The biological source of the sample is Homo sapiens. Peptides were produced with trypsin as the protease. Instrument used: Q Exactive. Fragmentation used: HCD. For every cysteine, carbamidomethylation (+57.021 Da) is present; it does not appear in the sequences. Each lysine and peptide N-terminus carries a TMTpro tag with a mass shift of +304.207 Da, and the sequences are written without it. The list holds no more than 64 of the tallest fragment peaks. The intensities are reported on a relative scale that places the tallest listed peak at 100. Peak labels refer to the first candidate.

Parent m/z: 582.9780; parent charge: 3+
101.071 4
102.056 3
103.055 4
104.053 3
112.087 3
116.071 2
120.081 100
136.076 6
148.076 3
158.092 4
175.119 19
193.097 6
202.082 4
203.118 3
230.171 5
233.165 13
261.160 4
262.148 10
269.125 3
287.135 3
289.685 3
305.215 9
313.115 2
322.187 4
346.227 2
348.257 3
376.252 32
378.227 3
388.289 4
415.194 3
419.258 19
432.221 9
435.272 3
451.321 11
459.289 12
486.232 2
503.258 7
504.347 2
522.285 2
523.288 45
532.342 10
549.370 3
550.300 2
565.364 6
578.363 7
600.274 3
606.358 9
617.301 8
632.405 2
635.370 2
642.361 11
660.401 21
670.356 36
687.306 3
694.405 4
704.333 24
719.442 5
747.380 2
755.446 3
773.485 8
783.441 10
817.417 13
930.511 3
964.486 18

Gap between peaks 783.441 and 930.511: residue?
The peaks are 147.070 apart, matching phenylalanine (F) with residue mass 147.068.

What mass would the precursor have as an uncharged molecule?
With 1.00728 as the proton mass, (m/z − 1.00728) × 3 = 1745.912 Da.

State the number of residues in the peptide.
It has 13 residues.

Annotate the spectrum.
175.119 [y1], 432.221 [y4], 503.258 [y5], 617.301 [y6], 704.333 [y7], 817.417 [y8], 964.486 [y9], 376.252 [b1], 523.288 [b2], 670.356 [b3], 783.441 [b4], 930.511 [b5], 158.092 [y1-NH3], 287.135 [y2-NH3], 415.194 [y4-NH3], 486.232 [y5-NH3], 600.274 [y6-NH3], 687.306 [y7-NH3], 459.289 [b2-CH4SO], 606.358 [b3-CH4SO], 719.442 [b4-CH4SO], 348.257 [a1], 642.361 [a3], 755.446 [a4], 202.082 [int. SN], 233.165 [int. FI-CO], 261.160 [int. FI], 102.056 [imm(E)], 104.053 [imm(M)], 112.087 [imm(R-NH3)], 120.081 [imm(F)], 305.215 [whole tag]

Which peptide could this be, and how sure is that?
AM[Oxidation]FIFLSNAGAER (99%)

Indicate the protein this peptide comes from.
Torsin-1A (TOR1A, O14656), residues 201 to 213.

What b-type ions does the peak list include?
b1, b2, b3, b4 and b5.